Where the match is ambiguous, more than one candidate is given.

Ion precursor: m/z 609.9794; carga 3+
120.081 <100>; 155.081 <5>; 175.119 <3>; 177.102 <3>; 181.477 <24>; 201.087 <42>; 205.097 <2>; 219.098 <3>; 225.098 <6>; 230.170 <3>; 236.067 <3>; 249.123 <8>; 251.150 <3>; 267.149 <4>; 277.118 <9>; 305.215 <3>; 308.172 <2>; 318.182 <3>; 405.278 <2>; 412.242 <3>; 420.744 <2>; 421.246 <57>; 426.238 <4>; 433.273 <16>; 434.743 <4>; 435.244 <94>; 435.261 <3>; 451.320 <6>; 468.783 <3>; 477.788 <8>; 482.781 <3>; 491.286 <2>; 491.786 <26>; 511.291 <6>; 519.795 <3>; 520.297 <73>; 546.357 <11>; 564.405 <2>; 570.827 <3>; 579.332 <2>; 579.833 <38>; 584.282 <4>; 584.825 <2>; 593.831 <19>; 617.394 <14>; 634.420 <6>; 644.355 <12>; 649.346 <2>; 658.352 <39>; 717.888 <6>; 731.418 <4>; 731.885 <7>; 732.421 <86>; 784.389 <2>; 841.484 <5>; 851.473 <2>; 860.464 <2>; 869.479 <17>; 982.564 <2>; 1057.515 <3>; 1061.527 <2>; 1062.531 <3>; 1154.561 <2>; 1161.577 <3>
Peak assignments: 219.10 is y2, 433.27 is b1, 546.36 is b2, 617.39 is b3, 732.42 is b4, 869.48 is b5, 435.24 is b5(2+), 982.56 is b6, 491.79 is b6(2+), 520.30 is b7(2+), 593.83 is b8(2+), 658.35 is b9(2+), 731.89 is b10(2+), 201.09 is y2-18, 851.47 is b5-18, 426.24 is b5-18(2+), 482.78 is b6-18(2+), 511.29 is b7-18(2+), 584.83 is b8-18(2+), 649.35 is b9-18(2+), 405.28 is a1, 841.48 is a5, 177.10 is internal GF-28, 205.10 is internal GF, 249.12 is internal FE-28, 251.15 is internal HL, 277.12 is internal FE, 308.17 is internal HLG, 318.18 is internal LGF, 120.08 is Imm-F, 305.22 is whole tag
Assignment: [TMTpro]-QLADHLGFEFFEA - 0.99
Modifications: a TMTpro tag on the N-terminus
Chemical formula: C80[13C]7H123N17[15N]2O24
Monoisotopic mass: 1826.9164 Da
Mass error: -0.0 ppm
Backbone bonds with an ion: 11 of 12
Neutral mass: 1826.916 Da
Peptide ends: one end was not made by the enzyme

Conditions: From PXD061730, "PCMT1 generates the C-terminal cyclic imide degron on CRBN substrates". Species in the dataset: Homo sapiens and Mus musculus. Sample details: run type: fraction series; material: hippocampus; tmt channels: wild type and Crbn knockout mice (4 each); fraction: 10. Cleaved with trypsin. Fragmentation: HCD; instrument: Orbitrap Eclipse.